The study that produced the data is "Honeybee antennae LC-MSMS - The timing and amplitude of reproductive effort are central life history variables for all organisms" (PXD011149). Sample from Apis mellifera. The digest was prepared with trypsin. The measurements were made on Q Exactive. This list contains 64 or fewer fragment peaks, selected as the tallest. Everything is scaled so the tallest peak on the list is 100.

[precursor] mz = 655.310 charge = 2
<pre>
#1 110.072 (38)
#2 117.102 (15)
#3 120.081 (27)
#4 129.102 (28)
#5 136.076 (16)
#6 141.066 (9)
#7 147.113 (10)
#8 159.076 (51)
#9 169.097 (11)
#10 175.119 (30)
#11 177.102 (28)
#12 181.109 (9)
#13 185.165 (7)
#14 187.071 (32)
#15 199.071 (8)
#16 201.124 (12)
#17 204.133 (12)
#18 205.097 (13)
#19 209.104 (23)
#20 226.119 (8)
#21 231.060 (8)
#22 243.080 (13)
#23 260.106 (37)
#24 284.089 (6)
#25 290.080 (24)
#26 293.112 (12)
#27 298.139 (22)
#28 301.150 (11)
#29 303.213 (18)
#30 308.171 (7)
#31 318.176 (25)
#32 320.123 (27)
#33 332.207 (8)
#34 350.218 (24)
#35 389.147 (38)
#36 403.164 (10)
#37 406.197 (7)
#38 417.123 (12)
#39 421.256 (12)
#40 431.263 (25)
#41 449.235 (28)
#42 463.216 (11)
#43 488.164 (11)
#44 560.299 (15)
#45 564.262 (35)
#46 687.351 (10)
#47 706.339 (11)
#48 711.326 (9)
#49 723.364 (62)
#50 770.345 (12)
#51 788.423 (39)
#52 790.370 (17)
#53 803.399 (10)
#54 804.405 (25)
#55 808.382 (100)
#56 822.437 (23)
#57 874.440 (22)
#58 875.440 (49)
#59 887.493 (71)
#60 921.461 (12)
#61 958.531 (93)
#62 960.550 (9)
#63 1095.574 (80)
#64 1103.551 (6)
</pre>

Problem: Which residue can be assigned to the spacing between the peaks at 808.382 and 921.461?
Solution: Peak-to-peak difference 113.079; matches leucine or isoleucine (L/I), residue mass 113.084.

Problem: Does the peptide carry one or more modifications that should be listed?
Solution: Yes, it bears carbamidomethylation on C2 and deamidation on N7.

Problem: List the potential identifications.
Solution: VC(cam)EIPFN(deam)STNK
Certainty: probable

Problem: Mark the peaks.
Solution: 120.081 -> immonium F; 129.102 -> y1-18; 147.113 -> y1; 260.106 -> b2; 389.147 -> b3; 403.164 -> int(C(cam)EI); 449.235 -> y4; 564.262 -> y5; 711.326 -> y6; 790.370 -> y7-18; 808.382 -> y7; 921.461 -> y8

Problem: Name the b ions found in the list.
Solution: b2 and b3.

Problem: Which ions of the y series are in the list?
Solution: y1, y4, y5, y6, y7 and y8.

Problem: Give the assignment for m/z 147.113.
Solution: m/z 147.113 is y1: the last residue (K), charge 1+.